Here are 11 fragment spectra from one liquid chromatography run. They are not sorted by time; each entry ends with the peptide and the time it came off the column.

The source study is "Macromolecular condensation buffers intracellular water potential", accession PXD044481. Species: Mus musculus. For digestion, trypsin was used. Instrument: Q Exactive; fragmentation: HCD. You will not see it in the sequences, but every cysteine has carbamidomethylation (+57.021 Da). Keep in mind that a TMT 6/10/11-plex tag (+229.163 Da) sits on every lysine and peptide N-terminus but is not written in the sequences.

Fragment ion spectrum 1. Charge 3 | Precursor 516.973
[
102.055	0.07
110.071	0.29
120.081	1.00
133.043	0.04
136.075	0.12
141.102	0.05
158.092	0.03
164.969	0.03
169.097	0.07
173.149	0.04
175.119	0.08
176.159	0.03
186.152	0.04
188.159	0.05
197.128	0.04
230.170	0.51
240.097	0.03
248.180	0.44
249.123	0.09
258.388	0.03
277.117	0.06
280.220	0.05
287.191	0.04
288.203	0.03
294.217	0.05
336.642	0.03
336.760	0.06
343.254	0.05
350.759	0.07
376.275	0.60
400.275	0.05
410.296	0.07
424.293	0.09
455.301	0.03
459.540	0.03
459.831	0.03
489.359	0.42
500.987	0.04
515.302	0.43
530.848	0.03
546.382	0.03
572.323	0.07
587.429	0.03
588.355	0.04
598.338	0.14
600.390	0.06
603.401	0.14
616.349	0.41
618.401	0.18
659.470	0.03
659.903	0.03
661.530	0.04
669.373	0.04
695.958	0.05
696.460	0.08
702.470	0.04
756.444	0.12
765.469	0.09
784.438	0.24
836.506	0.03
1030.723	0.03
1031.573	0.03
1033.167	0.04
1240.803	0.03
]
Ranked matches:
1) GLDTPAFELK - very strong, 99%
Assigned peaks: 120.081 = imm(F) | 376.275 = y1 | 230.170 = intact tag | 515.302 = b3 | 489.359 = y2 | 616.349 = b4 | 784.438 = b6 | 618.401 = y3 | 598.338 = b4-H2O | 756.444 = a6 | 765.469 = y4 | 249.123 = FE-CO internal | 169.097 = PA internal | 102.055 = imm(E) | 277.117 = FE internal | 600.390 = y3-H2O | 400.275 = b2 | 141.102 = PA-CO internal | 287.191 = b1 | 588.355 = a4 | 836.506 = y5
Elution time: 121.7 minutes

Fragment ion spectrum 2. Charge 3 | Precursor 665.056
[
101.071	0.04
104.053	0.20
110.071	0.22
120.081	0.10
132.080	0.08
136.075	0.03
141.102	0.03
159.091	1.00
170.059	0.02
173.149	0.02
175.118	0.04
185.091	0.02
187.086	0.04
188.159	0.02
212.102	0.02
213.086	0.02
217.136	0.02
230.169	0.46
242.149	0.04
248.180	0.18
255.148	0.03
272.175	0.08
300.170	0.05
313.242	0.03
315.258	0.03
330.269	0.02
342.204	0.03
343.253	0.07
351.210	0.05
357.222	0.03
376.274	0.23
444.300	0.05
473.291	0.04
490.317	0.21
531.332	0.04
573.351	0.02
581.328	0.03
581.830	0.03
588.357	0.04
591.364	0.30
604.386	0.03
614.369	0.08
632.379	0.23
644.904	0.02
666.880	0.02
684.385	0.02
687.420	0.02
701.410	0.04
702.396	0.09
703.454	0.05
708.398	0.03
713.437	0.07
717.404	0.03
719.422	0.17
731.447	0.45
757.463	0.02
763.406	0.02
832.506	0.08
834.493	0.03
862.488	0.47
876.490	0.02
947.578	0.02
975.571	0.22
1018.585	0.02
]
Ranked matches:
1) LTSTVMLWLQTNK - very strong, 99%
Assigned peaks: 159.091 = imm(W) | 862.488 = b6 | 230.169 = intact tag | 731.447 = b5 | 591.364 = y3 | 632.379 = b4 | 376.274 = y1 | 975.571 = b7 | 490.317 = y2 | 104.053 = imm(M) | 719.422 = y4 | 702.396 = y4-NH3 | 272.175 = LW-CO internal | 832.506 = y5 | 614.369 = b4-H2O | 343.253 = b1 | 713.437 = b5-H2O | 300.170 = LW internal | 703.454 = a5 | 444.300 = b2 | 351.210 = y4-H2O²⁺ | 701.410 = y4-H2O | 531.332 = b3 | 242.149 = LQ internal | 101.071 = imm(Q) | 473.291 = y2-NH3 | 834.493 = a6 | 315.258 = a1 | 604.386 = a4 | 573.351 = y3-H2O | 947.578 = a7 | 1018.585 = y6
Elution time: 146.8 minutes

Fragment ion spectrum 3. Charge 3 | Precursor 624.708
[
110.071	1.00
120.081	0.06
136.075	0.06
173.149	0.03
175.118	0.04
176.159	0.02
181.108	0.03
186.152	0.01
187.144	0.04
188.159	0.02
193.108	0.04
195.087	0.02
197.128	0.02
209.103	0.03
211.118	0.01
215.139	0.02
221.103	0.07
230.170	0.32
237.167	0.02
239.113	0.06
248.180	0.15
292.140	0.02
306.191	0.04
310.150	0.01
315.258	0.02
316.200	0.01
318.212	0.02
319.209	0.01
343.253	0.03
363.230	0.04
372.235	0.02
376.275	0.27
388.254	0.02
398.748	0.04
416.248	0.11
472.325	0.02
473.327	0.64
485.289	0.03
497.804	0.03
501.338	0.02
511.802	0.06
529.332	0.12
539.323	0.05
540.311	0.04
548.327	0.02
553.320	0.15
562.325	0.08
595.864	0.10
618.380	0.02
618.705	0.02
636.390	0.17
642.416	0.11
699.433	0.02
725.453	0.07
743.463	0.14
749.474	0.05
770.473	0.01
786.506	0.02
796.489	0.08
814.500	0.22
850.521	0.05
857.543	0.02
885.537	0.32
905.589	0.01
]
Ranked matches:
1) WILTAAHTIYPK - very strong, 99%
Assigned peaks: 110.071 = imm(H) | 473.327 = y2 | 230.170 = intact tag | 885.537 = b6 | 376.275 = y1 | 814.500 = b5 | 636.390 = y3 | 553.320 = b8-H2O²⁺ | 743.463 = b4 | 529.332 = b2 | 416.248 = b1 | 642.416 = b3 | 796.489 = b5-H2O | 562.325 = b8²⁺ | 725.453 = b4-H2O | 221.103 = HT-H2O internal | 239.113 = HT internal | 511.802 = b7²⁺ | 136.075 = imm(Y) | 749.474 = y4 | 850.521 = y5 | 187.144 = LT-CO internal | 209.103 = AH internal | 485.289 = y6-H2O²⁺ | 181.108 = AH-CO internal | 618.380 = y3-H2O | 388.254 = a1 | 292.140 = AHT-H2O internal | 215.139 = LT internal | 786.506 = a5 | 857.543 = a6 | 501.338 = a2 | 237.167 = y2²⁺ | 197.128 = LT-H2O internal | 618.705 = precursor-H2O³⁺ | 310.150 = AHT internal | 211.118 = HT-CO internal
Elution time: 140.2 minutes

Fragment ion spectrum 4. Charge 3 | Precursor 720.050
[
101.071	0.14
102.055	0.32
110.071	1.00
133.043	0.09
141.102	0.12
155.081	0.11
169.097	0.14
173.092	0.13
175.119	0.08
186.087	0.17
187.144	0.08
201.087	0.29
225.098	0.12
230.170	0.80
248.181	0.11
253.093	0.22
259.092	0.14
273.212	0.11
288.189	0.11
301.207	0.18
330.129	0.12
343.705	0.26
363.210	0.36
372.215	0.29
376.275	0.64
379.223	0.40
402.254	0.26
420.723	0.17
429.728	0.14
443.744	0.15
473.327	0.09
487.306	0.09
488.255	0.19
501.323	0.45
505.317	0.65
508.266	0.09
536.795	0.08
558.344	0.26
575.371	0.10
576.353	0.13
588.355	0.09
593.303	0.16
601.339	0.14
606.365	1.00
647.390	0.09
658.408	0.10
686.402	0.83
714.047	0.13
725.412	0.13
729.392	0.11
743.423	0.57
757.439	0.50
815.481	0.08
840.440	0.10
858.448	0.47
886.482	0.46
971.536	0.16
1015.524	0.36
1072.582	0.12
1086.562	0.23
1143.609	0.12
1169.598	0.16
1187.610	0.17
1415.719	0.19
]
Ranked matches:
1) ATVGQAEEATIDHTEK - very strong, 99%
Assigned peaks: 606.365 = y3 | 110.071 = imm(H) | 686.402 = b5 | 230.170 = intact tag | 505.317 = y2 | 376.275 = y1 | 743.423 = y4 | 757.439 = b6 | 858.448 = y5 | 886.482 = b7 | 501.323 = b3 | 1015.524 = b8 | 363.210 = y4-H2O²⁺ | 102.055 = imm(E) | 201.087 = AE internal | 372.215 = y4²⁺ | 558.344 = b4 | 402.254 = b2 | 1086.562 = b9 | 253.093 = DH internal | 1415.719 = b12 | 301.207 = b1 | 1187.610 = b10 | 186.087 = GQ internal | 420.723 = y5-H2O²⁺ | 1169.598 = b10-H2O | 971.536 = y6 | 259.092 = EE internal | 101.071 = imm(Q) | 429.728 = y5²⁺ | 173.092 = AT internal | 725.412 = y4-H2O | 714.047 = precursor-H2O³⁺ | 225.098 = DH-CO internal | 330.129 = AEE internal | 1143.609 = y8 | 1072.582 = y7 | 155.081 = AT-H2O internal | 273.212 = a1 | 658.408 = a5 | 840.440 = y5-H2O | 487.306 = y2-H2O | 473.327 = a3 | 588.355 = y3-H2O | 536.795 = y7²⁺
Elution time: 74.5 minutes

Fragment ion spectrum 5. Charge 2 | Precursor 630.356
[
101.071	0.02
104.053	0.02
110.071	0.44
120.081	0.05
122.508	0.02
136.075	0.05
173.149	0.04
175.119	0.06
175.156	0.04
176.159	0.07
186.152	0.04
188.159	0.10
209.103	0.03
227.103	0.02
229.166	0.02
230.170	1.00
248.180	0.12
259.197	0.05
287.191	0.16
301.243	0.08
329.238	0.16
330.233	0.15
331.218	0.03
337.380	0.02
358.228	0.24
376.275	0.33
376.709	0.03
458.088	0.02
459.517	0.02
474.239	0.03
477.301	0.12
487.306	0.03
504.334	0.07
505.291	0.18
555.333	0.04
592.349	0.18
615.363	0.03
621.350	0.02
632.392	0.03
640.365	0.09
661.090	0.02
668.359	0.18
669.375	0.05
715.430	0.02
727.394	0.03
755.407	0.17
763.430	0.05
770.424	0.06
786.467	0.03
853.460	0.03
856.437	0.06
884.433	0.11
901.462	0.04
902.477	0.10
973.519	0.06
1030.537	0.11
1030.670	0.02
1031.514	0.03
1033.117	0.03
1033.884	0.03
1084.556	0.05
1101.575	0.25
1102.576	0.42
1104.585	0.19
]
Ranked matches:
1) GAFYSEK - very strong, 99%
Assigned peaks: 230.170 = intact tag | 376.275 = y1 | 358.228 = b2 | 592.349 = y3 | 505.291 = b3 | 668.359 = b4 | 287.191 = b1 | 330.233 = a2 | 477.301 = a3 | 884.433 = b6 | 902.477 = y5 | 640.365 = a4 | 973.519 = y6 | 856.437 = a6 | 136.075 = imm(Y) | 120.081 = imm(F) | 259.197 = a1 | 487.306 = y2-H2O | 621.350 = precursor-H2O²⁺
Elution time: 72.4 minutes

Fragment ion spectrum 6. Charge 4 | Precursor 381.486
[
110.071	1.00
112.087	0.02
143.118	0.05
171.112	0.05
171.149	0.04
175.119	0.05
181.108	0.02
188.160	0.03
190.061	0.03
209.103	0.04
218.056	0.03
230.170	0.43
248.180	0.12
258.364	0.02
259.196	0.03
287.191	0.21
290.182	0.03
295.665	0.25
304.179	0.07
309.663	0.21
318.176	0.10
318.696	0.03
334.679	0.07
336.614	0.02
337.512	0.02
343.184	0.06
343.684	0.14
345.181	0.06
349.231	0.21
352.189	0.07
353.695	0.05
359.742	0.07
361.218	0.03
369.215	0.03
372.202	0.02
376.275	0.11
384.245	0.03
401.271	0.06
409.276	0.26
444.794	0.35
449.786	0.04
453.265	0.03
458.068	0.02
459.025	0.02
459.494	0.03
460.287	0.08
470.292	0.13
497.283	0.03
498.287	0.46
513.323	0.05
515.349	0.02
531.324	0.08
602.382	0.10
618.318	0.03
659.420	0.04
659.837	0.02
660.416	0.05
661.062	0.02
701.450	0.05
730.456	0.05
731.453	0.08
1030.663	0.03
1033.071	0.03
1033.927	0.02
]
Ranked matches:
1) GPNHAVVSRK - very strong, 99%
Assigned peaks: 110.071 = imm(H) | 498.287 = b3 | 230.170 = intact tag | 444.794 = y6²⁺ | 409.276 = y5²⁺ | 309.663 = b4-NH3²⁺ | 287.191 = b1 | 470.292 = a3 | 376.275 = y1 | 318.176 = b4²⁺ | 602.382 = y3-NH3 | 359.742 = y4²⁺ | 345.181 = b5-NH3²⁺ | 143.118 = AV-CO internal | 171.112 = AV internal | 701.450 = y4-NH3 | 353.695 = b5²⁺ | 513.323 = y7²⁺ | 209.103 = HA internal | 384.245 = b2 | 618.318 = b4-NH3 | 259.196 = a1 | 112.087 = imm(R-NH3) | 515.349 = y2-NH3 | 181.108 = HA-CO internal
Elution time: 37.5 minutes

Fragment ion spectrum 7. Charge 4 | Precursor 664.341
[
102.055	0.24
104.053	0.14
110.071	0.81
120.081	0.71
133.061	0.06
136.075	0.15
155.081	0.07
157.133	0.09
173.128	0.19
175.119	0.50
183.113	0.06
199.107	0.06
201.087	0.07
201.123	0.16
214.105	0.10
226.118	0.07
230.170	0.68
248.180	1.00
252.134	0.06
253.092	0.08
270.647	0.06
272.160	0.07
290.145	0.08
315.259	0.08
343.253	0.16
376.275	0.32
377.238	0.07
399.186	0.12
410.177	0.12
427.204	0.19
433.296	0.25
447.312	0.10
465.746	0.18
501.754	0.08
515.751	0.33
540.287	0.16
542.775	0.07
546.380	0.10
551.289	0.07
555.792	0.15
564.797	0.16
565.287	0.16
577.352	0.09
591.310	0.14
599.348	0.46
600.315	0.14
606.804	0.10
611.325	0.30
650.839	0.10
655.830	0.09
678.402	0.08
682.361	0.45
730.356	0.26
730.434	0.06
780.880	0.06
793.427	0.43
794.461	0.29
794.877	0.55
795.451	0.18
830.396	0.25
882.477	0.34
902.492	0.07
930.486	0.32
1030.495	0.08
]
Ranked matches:
1) LSFTDHPTAEMEAISLAALHDR - very strong, 99%
Assigned peaks: 110.071 = imm(H) | 120.081 = imm(F) | 230.170 = intact tag | 794.877 = b12²⁺ | 175.119 = y1 | 682.361 = y6 | 793.427 = b5 | 882.477 = y8 | 930.486 = b6 | 611.325 = y5 | 730.356 = b11²⁺ | 830.396 = b13²⁺ | 102.055 = imm(E) | 427.204 = y3 | 173.128 = IS-CO internal | 465.746 = b6²⁺ | 795.451 = y7 | 540.287 = y4 | 564.797 = b8²⁺ | 343.253 = b1 | 201.123 = IS internal | 555.792 = b8-H2O²⁺ | 600.315 = b9²⁺ | 104.053 = imm(M) | 591.310 = b9-H2O²⁺ | 410.177 = y3-NH3 | 399.186 = PTAE internal | 214.105 = y3²⁺ | 655.830 = b10-H2O²⁺ | 577.352 = b3 | 678.402 = b4 | 290.145 = y2 | 253.092 = DH internal | 1030.495 = y19-H2O²⁺ | 315.259 = a1 | 902.492 = a6 | 272.160 = AIS internal | 201.087 = AE internal | 270.647 = y4²⁺ | 183.113 = IS-H2O internal | 199.107 = PT internal
Elution time: 139.8 minutes

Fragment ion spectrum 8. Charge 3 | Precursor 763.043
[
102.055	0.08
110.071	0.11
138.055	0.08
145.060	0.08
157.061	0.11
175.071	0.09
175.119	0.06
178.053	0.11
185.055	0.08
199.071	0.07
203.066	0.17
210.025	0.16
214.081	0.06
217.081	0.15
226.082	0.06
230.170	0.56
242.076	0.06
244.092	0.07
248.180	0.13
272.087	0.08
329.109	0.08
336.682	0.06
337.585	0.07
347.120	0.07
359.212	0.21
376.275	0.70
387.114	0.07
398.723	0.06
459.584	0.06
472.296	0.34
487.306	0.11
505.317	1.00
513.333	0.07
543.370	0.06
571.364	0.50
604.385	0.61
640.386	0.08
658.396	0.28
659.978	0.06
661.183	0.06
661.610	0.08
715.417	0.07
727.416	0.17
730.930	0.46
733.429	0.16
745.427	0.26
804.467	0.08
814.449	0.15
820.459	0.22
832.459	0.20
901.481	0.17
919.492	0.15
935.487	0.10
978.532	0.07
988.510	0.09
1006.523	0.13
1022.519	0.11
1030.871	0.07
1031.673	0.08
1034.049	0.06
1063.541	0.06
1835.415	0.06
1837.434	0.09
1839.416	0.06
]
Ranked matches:
1) ELVSSSSSGSDSDSEVEK - very strong, 99%
Assigned peaks: 505.317 = y2 | 376.275 = y1 | 604.385 = y3 | 230.170 = intact tag | 571.364 = b3 | 472.296 = b2 | 658.396 = b4 | 745.427 = b5 | 820.459 = y5 | 359.212 = b1 | 832.459 = b6 | 727.416 = b5-H2O | 203.066 = SD internal | 901.481 = b7-H2O | 733.429 = y4 | 919.492 = b7 | 814.449 = b6-H2O | 217.081 = SE internal | 1006.523 = b8 | 487.306 = y2-H2O | 157.061 = SS-H2O internal | 1022.519 = y7 | 935.487 = y6 | 175.071 = SS internal | 988.510 = b8-H2O | 145.060 = SG internal | 640.386 = b4-H2O | 804.467 = a6 | 102.055 = imm(E) | 185.055 = SD-H2O internal | 715.417 = y4-H2O | 199.071 = SE-H2O internal | 347.120 = SGSD internal | 978.532 = a8 | 1063.541 = b9 | 543.370 = a3
Elution time: 68.4 minutes

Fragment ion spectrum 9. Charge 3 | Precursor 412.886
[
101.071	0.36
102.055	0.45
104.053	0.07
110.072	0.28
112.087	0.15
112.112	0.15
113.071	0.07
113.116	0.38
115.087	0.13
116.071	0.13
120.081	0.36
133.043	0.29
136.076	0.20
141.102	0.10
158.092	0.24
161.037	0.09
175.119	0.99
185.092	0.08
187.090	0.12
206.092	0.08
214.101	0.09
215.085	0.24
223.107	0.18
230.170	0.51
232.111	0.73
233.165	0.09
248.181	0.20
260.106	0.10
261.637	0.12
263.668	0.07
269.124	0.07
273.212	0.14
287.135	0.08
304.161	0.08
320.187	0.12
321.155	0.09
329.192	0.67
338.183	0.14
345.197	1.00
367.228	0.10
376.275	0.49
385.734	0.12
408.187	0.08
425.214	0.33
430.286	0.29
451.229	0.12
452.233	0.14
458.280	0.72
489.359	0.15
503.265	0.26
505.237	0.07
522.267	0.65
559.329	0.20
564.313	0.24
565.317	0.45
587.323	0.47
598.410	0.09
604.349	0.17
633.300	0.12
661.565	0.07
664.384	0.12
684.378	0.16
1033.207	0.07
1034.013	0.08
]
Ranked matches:
1) DLEQPSYR - very strong, 99%
Assigned peaks: 345.197 = b1 | 175.119 = y1 | 458.280 = b2 | 522.267 = y4 | 230.170 = intact tag | 587.323 = b3 | 102.055 = imm(E) | 101.071 = imm(Q) | 425.214 = y3 | 430.286 = a2 | 158.092 = y1-NH3 | 136.076 = imm(Y) | 559.329 = a3 | 112.087 = imm(R-NH3) | 338.183 = y2 | 633.300 = y5-NH3 | 261.637 = y4²⁺ | 321.155 = y2-NH3 | 408.187 = y3-NH3 | 505.237 = y4-NH3
Elution time: 49.5 minutes

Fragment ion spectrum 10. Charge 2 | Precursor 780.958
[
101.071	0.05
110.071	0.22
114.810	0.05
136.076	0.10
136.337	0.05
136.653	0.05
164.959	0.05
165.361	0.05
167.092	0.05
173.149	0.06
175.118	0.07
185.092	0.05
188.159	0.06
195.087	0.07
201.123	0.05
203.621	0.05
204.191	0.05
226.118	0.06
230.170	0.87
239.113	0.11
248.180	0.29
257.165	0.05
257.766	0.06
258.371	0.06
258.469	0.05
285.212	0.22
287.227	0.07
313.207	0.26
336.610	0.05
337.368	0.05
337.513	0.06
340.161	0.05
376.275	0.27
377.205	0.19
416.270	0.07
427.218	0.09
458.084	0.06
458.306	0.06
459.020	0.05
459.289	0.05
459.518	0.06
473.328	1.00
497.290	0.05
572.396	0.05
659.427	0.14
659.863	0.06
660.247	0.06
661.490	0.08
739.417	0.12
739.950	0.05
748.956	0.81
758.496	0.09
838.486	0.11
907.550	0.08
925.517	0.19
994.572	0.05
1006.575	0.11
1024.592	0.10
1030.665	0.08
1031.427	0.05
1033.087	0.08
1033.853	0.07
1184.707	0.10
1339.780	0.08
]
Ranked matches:
1) M[+15.9949]PSLEVSVPK - very strong, 99%
Assigned peaks: 473.328 = y2 | 230.170 = intact tag | 748.956 = precursor-CH4SO²⁺ | 376.275 = y1 | 925.517 = b7-CH4SO | 377.205 = b1 | 659.427 = y4 | 739.417 = b5-CH4SO | 838.486 = b6-CH4SO | 1024.592 = b8-CH4SO | 1184.707 = y9 | 758.496 = y5 | 427.218 = PSLE internal | 497.290 = b3-CH4SO | 572.396 = y3
Elution time: 96.6 minutes

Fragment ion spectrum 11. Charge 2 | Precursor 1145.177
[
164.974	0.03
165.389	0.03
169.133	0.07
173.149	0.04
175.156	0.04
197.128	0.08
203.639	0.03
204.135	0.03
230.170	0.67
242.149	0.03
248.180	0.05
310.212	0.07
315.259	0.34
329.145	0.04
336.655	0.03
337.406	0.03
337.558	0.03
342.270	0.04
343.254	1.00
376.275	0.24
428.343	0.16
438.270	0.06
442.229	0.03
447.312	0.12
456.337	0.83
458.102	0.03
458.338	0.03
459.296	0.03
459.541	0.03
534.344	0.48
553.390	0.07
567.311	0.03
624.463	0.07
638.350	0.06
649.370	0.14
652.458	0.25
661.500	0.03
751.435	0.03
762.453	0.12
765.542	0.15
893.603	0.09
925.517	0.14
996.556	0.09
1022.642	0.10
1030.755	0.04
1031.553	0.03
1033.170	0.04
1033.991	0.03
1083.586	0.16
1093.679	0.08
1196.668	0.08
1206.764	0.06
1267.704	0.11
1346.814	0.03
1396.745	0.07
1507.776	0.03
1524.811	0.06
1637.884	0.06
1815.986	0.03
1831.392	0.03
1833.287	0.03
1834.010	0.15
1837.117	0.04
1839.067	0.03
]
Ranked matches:
1) LLPVLQEALSAYLDSAK - very strong, 99%
Assigned peaks: 343.254 = b1 | 456.337 = b2 | 230.170 = intact tag | 534.344 = y3 | 315.259 = a1 | 652.458 = b4 | 376.275 = y1 | 1083.586 = y8 | 428.343 = a2 | 765.542 = b5 | 1834.010 = y15 | 925.517 = y6 | 649.370 = y4 | 762.453 = y5 | 447.312 = y2 | 1267.704 = y10 | 1022.642 = b7 | 996.556 = y7 | 893.603 = b6 | 197.128 = PV internal | 1093.679 = b8 | 1196.668 = y9 | 624.463 = a4 | 1396.745 = y11 | 310.212 = LPV internal | 169.133 = PV-CO internal | 553.390 = b3 | 1524.811 = y12 | 1206.764 = b9 | 1637.884 = y13 | 638.350 = PVLQEA internal | 438.270 = PVLQ internal | 329.145 = QEA internal | 567.311 = PVLQE internal | 1507.776 = y12-NH3 | 1346.814 = b11-H2O | 1815.986 = y15-H2O | 242.149 = LQ internal | 442.229 = LQEA internal
Elution time: 152.5 minutes